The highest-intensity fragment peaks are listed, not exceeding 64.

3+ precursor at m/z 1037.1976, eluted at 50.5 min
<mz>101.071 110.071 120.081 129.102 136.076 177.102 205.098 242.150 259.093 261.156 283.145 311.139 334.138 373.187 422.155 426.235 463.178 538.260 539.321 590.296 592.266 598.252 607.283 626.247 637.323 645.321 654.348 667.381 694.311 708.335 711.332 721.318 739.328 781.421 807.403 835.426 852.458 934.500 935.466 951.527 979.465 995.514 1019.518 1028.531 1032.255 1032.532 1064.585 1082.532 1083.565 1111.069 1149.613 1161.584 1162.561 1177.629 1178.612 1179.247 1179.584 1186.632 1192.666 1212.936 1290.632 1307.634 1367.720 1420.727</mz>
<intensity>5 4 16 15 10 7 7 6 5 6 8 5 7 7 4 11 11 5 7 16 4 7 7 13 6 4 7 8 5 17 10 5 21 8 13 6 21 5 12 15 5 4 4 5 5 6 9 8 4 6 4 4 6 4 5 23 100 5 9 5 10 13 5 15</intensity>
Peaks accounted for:
ion	m/z
Q immonium	101.071
F immonium	120.081
y1-H2O	129.102
Y immonium	136.076
a2	177.102
b2	205.098
internal QL	242.150
internal EE	259.093
y2	261.156
b3	334.138
internal QPF	373.187
internal EEY	422.155
internal PTVQ	426.235
b4	463.178
internal PTVQL	539.321
y10 2+	590.296
a5	598.252
y5	607.283
b5	626.247
y11-H2O 2+	645.321
internal PTVQLQ	667.381
y6	708.335
a6	711.332
b6-H2O	721.318
b6	739.328
y7	807.403
y8	935.466
y18-H2O 2+	1028.531
y9	1082.532
y10-H2O	1161.584
y10-NH3	1162.561
y10	1179.584
y11-NH3	1290.632
y11	1307.634
y12	1420.727
First choice: GFEEYLPTVQLQNAVLQPFQVTNTMNK (prob. 99%)
Chemical formula: C140H217N35O43S
Calculated mass: 3108.5590 Da
Explained intensity: 67%
Backbone bonds with an ion: 14 of 26
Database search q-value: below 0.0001
Source protein: Small ribosomal subunit protein uS9 (rpsI, B2URH5)
Residues: 35-61
Measured neutral mass: 3108.571 Da

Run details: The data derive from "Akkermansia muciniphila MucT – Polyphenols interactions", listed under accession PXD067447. Species sampled: Akkermansia muciniphila ATCC BAA-835. Proteolysis: trypsin. The instrument was Orbitrap Exploris 480, and the fragmentation method was HCD.